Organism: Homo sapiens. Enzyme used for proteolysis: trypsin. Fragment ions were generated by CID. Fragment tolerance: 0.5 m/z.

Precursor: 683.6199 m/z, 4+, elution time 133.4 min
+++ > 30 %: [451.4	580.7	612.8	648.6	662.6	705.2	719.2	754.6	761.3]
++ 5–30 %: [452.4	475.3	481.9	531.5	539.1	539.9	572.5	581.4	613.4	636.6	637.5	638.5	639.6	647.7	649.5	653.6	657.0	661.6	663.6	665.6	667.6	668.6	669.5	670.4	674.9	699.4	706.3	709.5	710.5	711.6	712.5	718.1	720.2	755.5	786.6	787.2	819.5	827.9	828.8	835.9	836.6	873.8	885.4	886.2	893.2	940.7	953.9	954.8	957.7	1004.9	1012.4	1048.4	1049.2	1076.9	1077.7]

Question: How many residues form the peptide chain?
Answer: 19 residues long.

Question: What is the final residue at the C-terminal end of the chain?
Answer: Lysine (K)

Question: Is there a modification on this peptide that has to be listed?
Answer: Yes, it carries a TMTpro tag on the N-terminus and a TMTpro tag on K19.

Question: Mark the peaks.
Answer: 451.4 (y(1)); 452.4 (y(1) M+1); 531.5 (y(7)++); 580.7 (y(2)); 637.5 (y(3)); 638.5 (y(3) M+1); 648.6 (b(9)++); 661.6 (b(3)); 662.6 (y(9)++); 705.2 (b(10)++); 719.2 (y(10)++); 754.6 (y(11)++); 786.6 (b(11)++); 819.5 (b(5)); 827.9 (y(12)++); 885.4 (b(13)++); 1004.9 (b(15)++); 1048.4 (b(16)++); 1076.9 (b(17)++)

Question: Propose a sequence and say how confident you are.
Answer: (tmtpro)-IENSAEEFALYVVHTSGEK(tmtpro), 0.99

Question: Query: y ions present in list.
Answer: y1, y2, y3, y7, y9, y10, y11 and y12.